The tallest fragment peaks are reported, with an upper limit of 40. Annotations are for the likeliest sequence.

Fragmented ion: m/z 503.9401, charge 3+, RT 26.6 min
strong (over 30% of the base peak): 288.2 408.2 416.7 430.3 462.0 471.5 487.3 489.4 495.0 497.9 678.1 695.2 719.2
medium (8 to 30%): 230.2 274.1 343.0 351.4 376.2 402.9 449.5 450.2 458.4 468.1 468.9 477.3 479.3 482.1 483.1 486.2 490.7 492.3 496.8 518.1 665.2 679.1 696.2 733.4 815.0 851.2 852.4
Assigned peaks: 288.2 (y2), 518.1 (y4), 678.1 (y5), 815.0 (y6), 408.2 (y6++), 492.3 (y8++), 430.3 (b2), 695.2 (b5), 416.7 (b6++), 496.8 (b7++), 497.9 (precursor-H2O+++), 679.1 (y5 isotope), 696.2 (b5 isotope)
Top candidate: [+229.1629]-SLPPAHC[+57.0215]ETLR, 0.99
Share of listed intensity explained: 41% | Cleavages seen: 6 of 10 | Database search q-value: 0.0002 | Stretches of unproven order: S1-L2, P4-A5, E8-T9, L10-R11

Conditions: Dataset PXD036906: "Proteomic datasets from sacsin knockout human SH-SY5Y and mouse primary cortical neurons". The sample was taken from Mus musculus. Protease for the digest: trypsin. Fragmentation by CID. Low-resolution MS/MS; allow 0.5 m/z on fragment masses.